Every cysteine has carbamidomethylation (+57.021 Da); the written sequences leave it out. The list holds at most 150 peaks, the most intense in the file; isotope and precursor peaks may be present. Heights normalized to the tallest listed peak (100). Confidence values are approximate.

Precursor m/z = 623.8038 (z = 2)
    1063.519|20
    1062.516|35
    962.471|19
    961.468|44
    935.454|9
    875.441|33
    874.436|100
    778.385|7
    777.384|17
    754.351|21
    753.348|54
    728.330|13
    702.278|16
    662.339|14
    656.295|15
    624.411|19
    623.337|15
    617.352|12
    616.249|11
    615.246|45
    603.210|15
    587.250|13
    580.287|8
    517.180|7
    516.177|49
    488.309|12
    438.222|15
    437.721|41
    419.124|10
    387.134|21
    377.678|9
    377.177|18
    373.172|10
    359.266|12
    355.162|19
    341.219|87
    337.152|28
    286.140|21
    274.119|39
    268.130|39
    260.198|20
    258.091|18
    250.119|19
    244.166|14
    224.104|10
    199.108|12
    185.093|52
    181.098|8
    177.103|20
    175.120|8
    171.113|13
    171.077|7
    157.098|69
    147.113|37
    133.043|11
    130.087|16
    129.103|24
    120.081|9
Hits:
#1 SPTSPCEEVIK, very high
Calculated mass: 1245.5911 Da | Error: +1.6 ppm | Bonds covered: 10 of 10 | Protein match: Phytanoyl-CoA hydroxylase-interacting protein-like (PHYHIPL, Q96FC7) | Position in protein: 12-22 | Observed mass: 1245.593 Da
Fragment annotation:
y1 +K 147.113
y2 +I 260.198
y3 +V 359.266
y4 +E 488.309
y5 +E 617.352
y6 +C 777.384
y7 +P 874.436
y7++ 437.721
y8 +S 961.468
y9 +T 1062.516
y10++ +P 580.287
b2 +SP 185.093
b3 +T 286.140
b4 +S 373.172
y1-H2O 129.103
y1-NH3 130.087
b3-H2O 268.130
b4-H2O 355.162
a2 157.098
PT-CO internal 171.113
PT-H2O internal 181.098
PT internal 199.108
PC internal 258.091
PCE internal 387.134
CEE internal 419.124
PCEE internal 516.177
PCEEV internal 615.246
PCEEVI internal 728.330
immonium C(cam) 133.043
y7++ isotope 438.222
PCEE internal isotope 517.180
PCEEV internal isotope 616.249
y6 isotope 778.385
y7 isotope 875.441
y8 isotope 962.471
y9 isotope 1063.519

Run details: Sampled organism(s): Homo sapiens. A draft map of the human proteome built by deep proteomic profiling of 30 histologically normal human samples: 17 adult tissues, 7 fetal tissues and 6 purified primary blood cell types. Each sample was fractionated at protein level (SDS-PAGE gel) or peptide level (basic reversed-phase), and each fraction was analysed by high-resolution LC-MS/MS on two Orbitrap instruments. Conditions of this sample: clinical group: histologically normal; time: adult; material: retina; extract: SDS-PAGE gel protein fractionation; method: gel fractionation, LTQ Orbitrap Elite; fraction: 15. The peptide ions were fragmented by HCD.